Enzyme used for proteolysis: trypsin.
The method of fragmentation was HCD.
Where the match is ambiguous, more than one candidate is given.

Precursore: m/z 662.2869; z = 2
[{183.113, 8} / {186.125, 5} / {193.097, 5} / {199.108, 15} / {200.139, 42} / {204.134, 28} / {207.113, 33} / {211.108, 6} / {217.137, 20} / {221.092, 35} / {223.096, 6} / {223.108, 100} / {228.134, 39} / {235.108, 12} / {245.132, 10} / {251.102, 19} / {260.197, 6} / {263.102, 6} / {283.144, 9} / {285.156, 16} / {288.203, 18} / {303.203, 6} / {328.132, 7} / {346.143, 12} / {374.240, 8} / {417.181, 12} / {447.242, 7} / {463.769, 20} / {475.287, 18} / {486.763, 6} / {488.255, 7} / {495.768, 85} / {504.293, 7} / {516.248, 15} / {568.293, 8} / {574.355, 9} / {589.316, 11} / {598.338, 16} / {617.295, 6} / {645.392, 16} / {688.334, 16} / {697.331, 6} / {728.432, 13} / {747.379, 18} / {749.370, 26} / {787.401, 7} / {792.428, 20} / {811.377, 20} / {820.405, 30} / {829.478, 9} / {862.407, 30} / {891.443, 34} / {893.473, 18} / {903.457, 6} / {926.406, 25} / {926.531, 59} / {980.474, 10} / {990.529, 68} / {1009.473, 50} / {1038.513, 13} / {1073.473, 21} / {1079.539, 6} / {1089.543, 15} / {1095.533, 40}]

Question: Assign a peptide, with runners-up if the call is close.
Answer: SYFDNEM[+15.9949]FVR (near certain)

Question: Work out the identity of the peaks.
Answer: 568.293 [y4], 697.331 [y5], 811.377 [y6], 926.406 [y7], 1073.473 [y8], 251.102 [b2], 504.293 [y4-CH4SO], 747.379 [y6-CH4SO], 862.407 [y7-CH4SO], 1009.473 [y8-CH4SO], 223.108 [a2]
Looks chimeric with: YGIPTM[+15.9949]AVTAVGK/2 at m/z 662.35, with 204.134 [y2], 221.092 [b2], 303.203 [y3], 374.240 [y4], 475.287 [y5], 574.355 [y6], 645.392 [y7], 792.428 [y8], 893.473 [y9], 990.529 [y10]